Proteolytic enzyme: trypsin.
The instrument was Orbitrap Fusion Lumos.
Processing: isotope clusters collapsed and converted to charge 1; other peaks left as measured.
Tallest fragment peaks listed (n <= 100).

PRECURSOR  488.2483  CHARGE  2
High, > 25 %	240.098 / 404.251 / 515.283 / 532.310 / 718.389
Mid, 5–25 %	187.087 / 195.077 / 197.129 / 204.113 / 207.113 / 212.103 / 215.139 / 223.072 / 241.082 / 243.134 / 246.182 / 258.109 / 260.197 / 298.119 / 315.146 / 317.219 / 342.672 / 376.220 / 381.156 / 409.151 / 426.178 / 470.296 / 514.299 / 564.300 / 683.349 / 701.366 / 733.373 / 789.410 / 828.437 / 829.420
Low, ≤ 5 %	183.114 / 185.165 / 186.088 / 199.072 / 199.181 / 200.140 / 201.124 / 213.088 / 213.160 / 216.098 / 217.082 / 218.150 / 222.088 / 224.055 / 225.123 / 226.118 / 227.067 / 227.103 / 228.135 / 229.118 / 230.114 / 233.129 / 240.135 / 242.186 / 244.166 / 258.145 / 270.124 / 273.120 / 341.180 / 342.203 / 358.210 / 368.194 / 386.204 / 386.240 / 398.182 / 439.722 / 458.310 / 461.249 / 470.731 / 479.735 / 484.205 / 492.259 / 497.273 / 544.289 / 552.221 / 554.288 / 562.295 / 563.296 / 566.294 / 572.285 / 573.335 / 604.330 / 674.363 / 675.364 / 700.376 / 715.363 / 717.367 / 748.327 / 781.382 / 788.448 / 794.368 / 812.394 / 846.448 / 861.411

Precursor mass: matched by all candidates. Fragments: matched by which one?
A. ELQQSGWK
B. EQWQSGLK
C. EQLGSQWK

Final answer: B, EQWQSGLK.

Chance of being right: 0.99
Fragment matches:
int(QS) 216.098
a2 230.114
b2-18 240.098
b2-17 241.082
y2-18 242.186
b2 258.109
y5-17^2+ 258.145
y2 260.197
int(QSG) 273.120
int(QW) 315.146
y3 317.219
int(QSGL) 386.204
y4-18 386.240
y4 404.251
b3-18 426.178
prec-17^2+ 479.735
y5-18 514.299
y5-17 515.283
y5 532.310
y6-18 700.376
y6-17 701.366
y6 718.389
y7-18 828.437
y7-17 829.420
y7 846.448